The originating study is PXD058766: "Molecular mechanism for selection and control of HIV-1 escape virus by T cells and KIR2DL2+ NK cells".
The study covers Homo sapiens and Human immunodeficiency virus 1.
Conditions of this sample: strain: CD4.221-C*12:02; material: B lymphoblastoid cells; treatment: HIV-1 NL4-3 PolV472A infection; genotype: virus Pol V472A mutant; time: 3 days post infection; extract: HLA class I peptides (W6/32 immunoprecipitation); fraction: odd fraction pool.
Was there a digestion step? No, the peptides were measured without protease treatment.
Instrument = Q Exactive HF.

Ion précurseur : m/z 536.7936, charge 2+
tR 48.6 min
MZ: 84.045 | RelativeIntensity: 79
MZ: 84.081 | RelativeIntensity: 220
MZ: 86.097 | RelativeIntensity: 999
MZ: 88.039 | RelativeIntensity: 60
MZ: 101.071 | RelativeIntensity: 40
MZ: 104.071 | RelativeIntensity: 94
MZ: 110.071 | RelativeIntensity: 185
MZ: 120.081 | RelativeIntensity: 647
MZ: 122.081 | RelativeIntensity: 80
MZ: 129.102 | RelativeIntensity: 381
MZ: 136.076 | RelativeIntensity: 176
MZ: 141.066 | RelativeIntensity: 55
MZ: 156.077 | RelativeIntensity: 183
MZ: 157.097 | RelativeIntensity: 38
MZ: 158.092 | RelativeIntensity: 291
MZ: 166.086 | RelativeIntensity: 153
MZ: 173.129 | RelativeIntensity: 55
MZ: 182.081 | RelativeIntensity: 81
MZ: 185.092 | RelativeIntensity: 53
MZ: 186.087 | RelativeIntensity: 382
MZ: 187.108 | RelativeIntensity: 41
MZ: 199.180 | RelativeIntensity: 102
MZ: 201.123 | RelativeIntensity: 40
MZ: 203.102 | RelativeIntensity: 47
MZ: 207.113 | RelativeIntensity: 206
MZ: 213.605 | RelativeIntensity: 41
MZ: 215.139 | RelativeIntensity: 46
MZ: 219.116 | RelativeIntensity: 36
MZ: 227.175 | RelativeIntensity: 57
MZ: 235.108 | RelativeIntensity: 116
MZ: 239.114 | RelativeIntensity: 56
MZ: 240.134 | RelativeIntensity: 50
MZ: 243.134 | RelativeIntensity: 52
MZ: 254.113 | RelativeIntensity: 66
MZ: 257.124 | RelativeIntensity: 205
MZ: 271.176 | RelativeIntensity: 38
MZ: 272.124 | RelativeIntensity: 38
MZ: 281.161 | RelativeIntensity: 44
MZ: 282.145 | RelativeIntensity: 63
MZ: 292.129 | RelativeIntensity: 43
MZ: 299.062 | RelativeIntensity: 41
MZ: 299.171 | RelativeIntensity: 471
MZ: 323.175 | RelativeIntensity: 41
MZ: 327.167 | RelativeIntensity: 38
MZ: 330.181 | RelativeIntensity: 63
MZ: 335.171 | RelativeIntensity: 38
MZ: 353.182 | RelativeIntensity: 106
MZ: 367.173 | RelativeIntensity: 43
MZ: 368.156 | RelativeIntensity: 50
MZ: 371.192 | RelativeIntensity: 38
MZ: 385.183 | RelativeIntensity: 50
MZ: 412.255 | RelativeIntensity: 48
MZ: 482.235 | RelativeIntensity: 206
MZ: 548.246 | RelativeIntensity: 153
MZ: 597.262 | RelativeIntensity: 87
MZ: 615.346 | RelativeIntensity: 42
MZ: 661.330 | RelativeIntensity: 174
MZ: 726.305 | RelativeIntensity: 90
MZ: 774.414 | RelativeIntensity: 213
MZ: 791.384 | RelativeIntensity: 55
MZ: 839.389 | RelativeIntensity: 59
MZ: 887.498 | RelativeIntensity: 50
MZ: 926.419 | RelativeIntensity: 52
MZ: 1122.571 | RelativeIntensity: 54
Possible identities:
1) NAIIIYQTH (99%)
Modifications: none | Molecular formula: C49H77N13O14 | Monoisotopic mass: 1071.5713 Da | Error: +1.3 ppm | Matched intensity: 53% | Protein's organism: Homo sapiens | Observed mass: 1071.573 Da
Explained peaks: 84.045 (imm. Q-17), 86.097 (imm. L/I), 101.071 (imm. Q), 110.071 (imm. H), 136.076 (imm. Y), 156.077 (y1), 158.092 (a2), 186.087 (b2), 199.180 (int(II-28)), 227.175 (int(II)), 239.114 (y2-18), 257.124 (y2), 271.176 (a3), 281.161 (b3-18), 282.145 (b3-17), 292.129 (int(YQ)), 299.171 (b3), 367.173 (y3-18), 368.156 (y3-17), 385.183 (y3), 412.255 (b4), 548.246 (y4), 661.330 (y5), 774.414 (y6), 887.498 (y7)
Probably co-isolated: FSLEDPQTH [z=2] - 235.108 (b2), 482.235 (y4), 597.262 (y5), 726.305 (y6), 839.389 (y7), 926.419 (y8)